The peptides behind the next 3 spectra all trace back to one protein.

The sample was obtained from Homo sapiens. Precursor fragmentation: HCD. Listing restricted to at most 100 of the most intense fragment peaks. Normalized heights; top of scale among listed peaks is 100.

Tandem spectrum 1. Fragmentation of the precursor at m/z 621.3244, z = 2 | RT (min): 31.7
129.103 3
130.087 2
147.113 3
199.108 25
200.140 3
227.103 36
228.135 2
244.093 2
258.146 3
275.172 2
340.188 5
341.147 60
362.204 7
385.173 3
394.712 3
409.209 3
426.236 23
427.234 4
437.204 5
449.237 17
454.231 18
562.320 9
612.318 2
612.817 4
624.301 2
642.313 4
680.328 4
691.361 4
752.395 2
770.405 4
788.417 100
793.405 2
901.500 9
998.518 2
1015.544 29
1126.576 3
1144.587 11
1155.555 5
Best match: PENLPEISSQK (99%)
Fragment ions: {"129.103": "y1-H2O+", "130.087": "y1-NH3+", "147.113": "y1+", "199.108": "a2+", "200.140": "internal NL-CO", "227.103": "b2+", "228.135": "internal NL", "244.093": "internal EN", "258.146": "y2-NH3+", "275.172": "y2+", "340.188": "internal LPE", "341.147": "b3+", "362.204": "y3+", "394.712": "y7++", "426.236": "a4+", "437.204": "b4-NH3+", "449.237": "y4+", "454.231": "b4+", "562.320": "y5+", "612.318": "precursor-H2O++", "642.313": "internal PEISSQ", "680.328": "b6+", "691.361": "y6+", "770.405": "y7-H2O+", "788.417": "y7+", "793.405": "b7+", "901.500": "y8+", "998.518": "y9-NH3+", "1015.544": "y9+", "1126.576": "y10-H2O+", "1144.587": "y10+"}

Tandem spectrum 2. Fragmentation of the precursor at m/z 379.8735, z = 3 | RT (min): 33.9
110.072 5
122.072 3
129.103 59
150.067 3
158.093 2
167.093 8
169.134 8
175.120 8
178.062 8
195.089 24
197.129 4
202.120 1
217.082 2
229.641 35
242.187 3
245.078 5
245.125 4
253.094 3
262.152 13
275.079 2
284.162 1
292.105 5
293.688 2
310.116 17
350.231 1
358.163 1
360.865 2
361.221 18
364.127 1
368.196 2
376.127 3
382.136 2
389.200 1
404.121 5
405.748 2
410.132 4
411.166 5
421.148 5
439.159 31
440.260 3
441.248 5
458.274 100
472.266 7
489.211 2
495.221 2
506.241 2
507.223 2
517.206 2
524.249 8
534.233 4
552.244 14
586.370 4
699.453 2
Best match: GHDELKPVSR (99%)
Fragment ions: {"110.072": "imm H", "158.093": "y1-NH3+", "167.093": "a2+", "169.134": "internal PV-CO", "175.120": "y1+", "195.089": "b2+", "197.129": "internal PV", "217.082": "internal DE-CO", "229.641": "y4++", "242.187": "internal LK", "245.078": "internal DE", "245.125": "y2-NH3+", "253.094": "internal HD", "262.152": "y2+", "284.162": "internal PVS", "292.105": "b3-H2O+", "293.688": "y5++", "310.116": "b3+", "350.231": "y6++", "358.163": "internal DEL", "360.865": "y9+++", "361.221": "y3+", "364.127": "internal HDE-H2O", "382.136": "internal HDE", "389.200": "b7++", "405.748": "y7-H2O++", "411.166": "a4+", "421.148": "b4-H2O+", "439.159": "b4+", "440.260": "y4-H2O+", "441.248": "y4-NH3+", "458.274": "y4+", "472.266": "y8++", "495.221": "internal HDEL", "524.249": "a5+", "534.233": "b5-H2O+", "552.244": "b5+", "586.370": "y5+", "699.453": "y6+"}

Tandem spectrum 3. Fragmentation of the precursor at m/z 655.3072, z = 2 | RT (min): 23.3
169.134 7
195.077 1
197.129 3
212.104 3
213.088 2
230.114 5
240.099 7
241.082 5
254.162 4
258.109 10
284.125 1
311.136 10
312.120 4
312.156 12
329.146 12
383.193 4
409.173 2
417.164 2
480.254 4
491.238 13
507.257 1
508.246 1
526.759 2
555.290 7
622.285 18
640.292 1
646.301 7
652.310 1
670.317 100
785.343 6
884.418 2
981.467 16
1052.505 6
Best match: QEAPVDPRPEGD (99%)
Fragment ions: {"169.134": "internal PV-CO", "197.129": "internal PV", "213.088": "internal DP", "230.114": "a2+", "240.099": "b2-H2O+", "241.082": "b2-NH3+", "254.162": "internal PR", "258.109": "b2+", "284.125": "internal PEG", "311.136": "b3-H2O+", "312.120": "b3-NH3+", "312.156": "internal PVD", "329.146": "b3+", "383.193": "internal APVD", "409.173": "b4-NH3+", "417.164": "y4+", "491.238": "y9++", "507.257": "b5-H2O+", "508.246": "b5-NH3+", "526.759": "y10++", "622.285": "b6-H2O+", "640.292": "b6+", "646.301": "precursor-H2O++", "652.310": "y6-H2O+", "670.317": "y6+", "785.343": "y7+", "884.418": "y8+", "981.467": "y9+", "1052.505": "y10+"}

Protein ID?
Endoplasmic reticulum mannosyl-oligosaccharide 1,2-alpha-mannosidase (MAN1B1, Q9UKM7).

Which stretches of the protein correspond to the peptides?
PENLPEISSQK (146-156), QEAPVDPRPEGD (189-200), GHDELKPVSR (270-279).

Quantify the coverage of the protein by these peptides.
33 of its 699 residues (5%).